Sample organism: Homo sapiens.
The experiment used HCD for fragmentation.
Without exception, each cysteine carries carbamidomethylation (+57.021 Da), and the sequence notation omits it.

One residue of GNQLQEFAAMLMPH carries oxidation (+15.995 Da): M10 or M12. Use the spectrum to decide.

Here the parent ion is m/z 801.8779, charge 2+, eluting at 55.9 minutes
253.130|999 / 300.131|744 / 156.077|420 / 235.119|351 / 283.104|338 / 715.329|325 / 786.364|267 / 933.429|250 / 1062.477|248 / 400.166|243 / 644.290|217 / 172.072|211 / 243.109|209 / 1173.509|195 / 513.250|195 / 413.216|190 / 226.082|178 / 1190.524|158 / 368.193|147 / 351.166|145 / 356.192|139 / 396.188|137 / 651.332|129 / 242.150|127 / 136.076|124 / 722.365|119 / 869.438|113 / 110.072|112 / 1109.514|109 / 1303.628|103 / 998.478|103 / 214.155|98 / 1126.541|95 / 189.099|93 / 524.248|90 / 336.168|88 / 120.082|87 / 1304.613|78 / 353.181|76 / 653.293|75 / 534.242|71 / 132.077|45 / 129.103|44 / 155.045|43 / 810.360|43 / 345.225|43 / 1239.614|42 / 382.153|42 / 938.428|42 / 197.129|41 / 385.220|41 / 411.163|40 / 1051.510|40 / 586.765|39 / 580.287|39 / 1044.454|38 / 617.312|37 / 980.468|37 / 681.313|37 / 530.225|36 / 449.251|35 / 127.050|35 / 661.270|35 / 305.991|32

The site turns out to be M12: GNQLQEFAAMLM(ox)PH. Ion(s) y3 at 400.166 and y4 at 513.250: match for M12, no match for M10.

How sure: almost certain, 99%
Peak annotations: 110.072 is imm H; 120.082 is imm F; 155.045 is b2-NH3; 156.077 is y1; 172.072 is b2; 214.155 is int(QL-CO); 235.119 is y2-H2O; 242.150 is int(QL); 243.109 is int(NQ); 253.130 is y2; 283.104 is b3-NH3; 300.131 is b3; 336.168 is y3-CH4SO; 356.192 is int(NQL); 382.153 is y3-H2O; 385.220 is a4; 396.188 is b4-NH3; 400.166 is y3; 413.216 is b4; 449.251 is y4-CH4SO; 513.250 is y4; 524.248 is b5-NH3; 586.765 is y10-H2O^2+; 644.290 is y5; 651.332 is y6-CH4SO; 653.293 is b6-NH3; 715.329 is y6; 722.365 is y7-CH4SO; 786.364 is y7; 869.438 is y8-CH4SO; 933.429 is y8; 998.478 is y9-CH4SO; 1062.477 is y9; 1126.541 is y10-CH4SO; 1173.509 is y10-NH3; 1190.524 is y10; 1239.614 is y11-CH4SO; 1303.628 is y11